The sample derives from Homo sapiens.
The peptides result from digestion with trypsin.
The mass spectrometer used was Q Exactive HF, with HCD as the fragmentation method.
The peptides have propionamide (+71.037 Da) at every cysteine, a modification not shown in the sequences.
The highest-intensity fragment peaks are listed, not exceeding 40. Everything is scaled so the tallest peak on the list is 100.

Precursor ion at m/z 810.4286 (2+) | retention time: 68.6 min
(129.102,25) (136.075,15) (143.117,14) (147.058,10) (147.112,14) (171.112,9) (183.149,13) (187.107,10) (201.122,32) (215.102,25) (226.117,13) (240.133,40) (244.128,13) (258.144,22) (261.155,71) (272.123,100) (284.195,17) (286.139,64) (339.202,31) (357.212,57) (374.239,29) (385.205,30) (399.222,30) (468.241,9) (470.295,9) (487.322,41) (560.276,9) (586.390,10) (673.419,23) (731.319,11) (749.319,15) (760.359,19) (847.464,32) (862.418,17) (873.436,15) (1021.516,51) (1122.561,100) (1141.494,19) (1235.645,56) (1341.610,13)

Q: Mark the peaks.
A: 147.112 -> y1+, 261.155 -> y2+, 374.239 -> y3+, 487.322 -> y4+, 586.390 -> y5+, 673.419 -> y6+, 847.464 -> y7+, 1021.516 -> y8+, 1122.561 -> y9+, 1235.645 -> y10+, 215.102 -> b2+, 272.123 -> b3+, 385.205 -> b4+, 129.102 -> y1-H2O+, 357.212 -> y3-NH3+, 470.295 -> y4-NH3+, 187.107 -> a2+, 244.128 -> a3+, 143.117 -> internal GL-CO, 171.112 -> internal GL, 284.195 -> internal GLL, 286.139 -> internal DGL, 399.222 -> internal DGLL

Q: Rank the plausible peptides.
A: VDGLLTCCSVLINK
Confidence in the match: 99%